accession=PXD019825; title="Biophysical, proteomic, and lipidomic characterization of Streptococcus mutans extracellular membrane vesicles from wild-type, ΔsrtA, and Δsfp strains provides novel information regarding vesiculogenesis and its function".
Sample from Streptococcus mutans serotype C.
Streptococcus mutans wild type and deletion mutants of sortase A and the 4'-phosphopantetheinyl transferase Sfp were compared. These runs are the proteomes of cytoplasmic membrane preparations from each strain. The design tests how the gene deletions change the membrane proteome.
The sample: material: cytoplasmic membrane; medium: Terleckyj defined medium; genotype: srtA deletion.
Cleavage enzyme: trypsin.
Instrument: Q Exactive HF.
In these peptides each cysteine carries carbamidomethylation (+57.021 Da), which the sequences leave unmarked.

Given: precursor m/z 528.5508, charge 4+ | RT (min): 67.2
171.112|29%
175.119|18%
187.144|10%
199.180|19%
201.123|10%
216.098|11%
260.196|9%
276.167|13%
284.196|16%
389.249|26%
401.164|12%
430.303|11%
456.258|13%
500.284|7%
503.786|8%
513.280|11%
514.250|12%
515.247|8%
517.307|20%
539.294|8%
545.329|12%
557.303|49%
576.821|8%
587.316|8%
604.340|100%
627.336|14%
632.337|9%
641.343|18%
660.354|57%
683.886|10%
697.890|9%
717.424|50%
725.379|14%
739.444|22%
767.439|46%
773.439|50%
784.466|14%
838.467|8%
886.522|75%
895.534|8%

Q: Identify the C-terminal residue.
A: R, arginine.

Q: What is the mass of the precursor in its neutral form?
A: 2110.174 Da, found by subtracting 1.00728 from the m/z and multiplying the difference by 4.

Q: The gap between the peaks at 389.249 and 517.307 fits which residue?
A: Between the peaks lies a gap of 128.058, matching glutamine (Q), for which the residue mass is 128.059.

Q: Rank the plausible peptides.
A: GRELTPIKEQEIISQLTR
ID confidence: very strong

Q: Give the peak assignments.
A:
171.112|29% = n/a
175.119|18% = y1
187.144|10% = n/a
199.180|19% = n/a
201.123|10% = internal IS
216.098|11% = internal SQ
260.196|9% = n/a
276.167|13% = y2
284.196|16% = n/a
389.249|26% = y3
401.164|12% = n/a
430.303|11% = n/a
456.258|13% = b4
500.284|7% = y4-17
503.786|8% = b9-18^2+
513.280|11% = n/a
514.250|12% = n/a
515.247|8% = internal KEQE
517.307|20% = y4
539.294|8% = b5-18
545.329|12% = n/a
557.303|49% = b5
576.821|8% = b10^2+
587.316|8% = y5-17
604.340|100% = y5
627.336|14% = n/a
632.337|9% = b11-18^2+
641.343|18% = b11^2+
660.354|57% = n/a
683.886|10% = n/a
697.890|9% = b12^2+
717.424|50% = y6
725.379|14% = internal PIKEQE
739.444|22% = a7
767.439|46% = b7
773.439|50% = n/a
784.466|14% = n/a
838.467|8% = n/a
886.522|75% = n/a
895.534|8% = b8
Another precursor seems to contribute: AVLIDDGLIK, charge 2, m/z 528.82; its peaks: b2 171.112, y2 260.196, b3 284.196, y4 430.303, y5 545.329, b6 627.336, y6 660.354, y7 773.439, y8 886.522